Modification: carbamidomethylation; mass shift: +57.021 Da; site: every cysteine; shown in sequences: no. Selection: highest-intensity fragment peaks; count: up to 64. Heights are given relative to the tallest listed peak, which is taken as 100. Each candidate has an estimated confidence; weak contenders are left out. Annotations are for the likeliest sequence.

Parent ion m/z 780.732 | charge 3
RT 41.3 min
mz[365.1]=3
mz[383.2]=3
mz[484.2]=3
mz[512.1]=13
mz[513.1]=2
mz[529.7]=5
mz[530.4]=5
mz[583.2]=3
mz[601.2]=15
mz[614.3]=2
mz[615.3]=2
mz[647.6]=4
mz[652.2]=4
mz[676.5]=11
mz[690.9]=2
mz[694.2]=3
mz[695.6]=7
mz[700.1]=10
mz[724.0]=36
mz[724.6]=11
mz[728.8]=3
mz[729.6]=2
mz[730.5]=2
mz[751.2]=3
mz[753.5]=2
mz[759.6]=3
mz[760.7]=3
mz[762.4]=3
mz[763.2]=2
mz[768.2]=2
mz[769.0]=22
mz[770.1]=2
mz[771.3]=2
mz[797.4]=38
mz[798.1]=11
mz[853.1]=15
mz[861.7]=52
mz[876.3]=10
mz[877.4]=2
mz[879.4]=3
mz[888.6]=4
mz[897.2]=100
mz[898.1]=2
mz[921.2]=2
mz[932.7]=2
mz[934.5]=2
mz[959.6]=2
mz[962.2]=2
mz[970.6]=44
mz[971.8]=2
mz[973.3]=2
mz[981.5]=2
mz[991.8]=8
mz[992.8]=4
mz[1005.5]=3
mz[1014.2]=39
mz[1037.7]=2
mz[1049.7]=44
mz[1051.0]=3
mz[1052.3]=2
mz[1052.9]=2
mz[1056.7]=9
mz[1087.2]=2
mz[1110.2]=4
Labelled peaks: 759.6 y7+, 695.6 y13++, 724.0 y14++ +G, 797.4 y15++ +F, 861.7 y16++ +Q, 897.2 y17++ +A, 970.6 y18++ +F, 1014.2 y19++ +S, 676.5 y19+++, 1049.7 y20++ +A, 700.1 y20+++, 1056.7 y10-H2O+, 383.2 b4-H2O+, 601.2 b6-H2O+, 876.3 b8-H2O+
Top candidate: ELASFAQFGSDLDEATKAQLAK
Confidence in the match: 99%
Not ruled out: none close
Elemental formula: C103H162N26O36 | Theoretical neutral mass: 2339.1645 Da | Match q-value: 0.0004 | Order not fixed by the main ion series: E1-L2, S10-A15, T16-K22

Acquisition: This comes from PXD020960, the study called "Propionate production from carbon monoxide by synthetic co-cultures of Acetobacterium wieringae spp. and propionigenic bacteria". Species listed for the study: Acetobacterium wieringae and Anaerotignum neopropionicum DSM 3847. Conditions of this sample: strain: Acetobacterium wieringae strain JM + Anaerotignum neopropionicum DSM 3847; material: cell pellet; treatment: carbon monoxide with 20 mM acetate; medium: basal medium with 1 mM formate, 0.1 g/L yeast extract, 20 mM acetate, CO/N2/CO2 (50:30:20) headspace; time: day 4; extract: SDS lysate, in-gel trypsin digest; fraction: gel slice 2. Protease: trypsin. Data were collected with CID fragmentation on LTQ Orbitrap. Fragments were measured at unit resolution, so match them within 0.5 m/z.